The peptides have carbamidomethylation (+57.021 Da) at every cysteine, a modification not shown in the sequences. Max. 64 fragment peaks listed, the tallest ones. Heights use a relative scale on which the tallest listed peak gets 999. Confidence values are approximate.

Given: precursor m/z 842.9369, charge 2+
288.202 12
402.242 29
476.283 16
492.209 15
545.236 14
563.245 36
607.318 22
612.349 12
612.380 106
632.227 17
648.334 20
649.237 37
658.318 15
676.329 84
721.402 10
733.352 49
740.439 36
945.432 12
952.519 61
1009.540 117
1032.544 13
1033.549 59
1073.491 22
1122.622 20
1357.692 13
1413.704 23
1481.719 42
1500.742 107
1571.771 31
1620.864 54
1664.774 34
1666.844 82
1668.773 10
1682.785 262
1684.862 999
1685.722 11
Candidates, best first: {"IASGSM[Oxidation]LGPDQPINLR": 0.99}
Mods: oxidation on M6
Precursor error: -1.3 ppm
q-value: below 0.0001
From protein: Malate dehydrogenase (mdh, B2UKY5)
Observed mass: 1683.859 Da
Explained peaks:
| m/z | ion |
|---|---|
| 288.202 | y2 |
| 402.242 | y3 |
| 545.236 | b6-H2O |
| 563.245 | b6 |
| 612.380 | y5 |
| 648.334 | a7 |
| 658.318 | b7-H2O |
| 676.329 | b7 |
| 733.352 | b8 |
| 740.439 | y6 |
| 945.432 | b10 |
| 952.519 | y8 |
| 1009.540 | y9 |
| 1073.491 | b11 |
| 1122.622 | y10 |
| 1413.704 | y13 |
| 1500.742 | y14 |
| 1571.771 | y15 |
| 1684.862 | parent |

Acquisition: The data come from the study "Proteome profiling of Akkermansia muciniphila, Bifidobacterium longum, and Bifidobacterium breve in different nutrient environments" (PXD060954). In terms of species, the sample is from Akkermansia muciniphila ATCC BAA-835. Protease used: trypsin. Instrument = timsTOF Pro.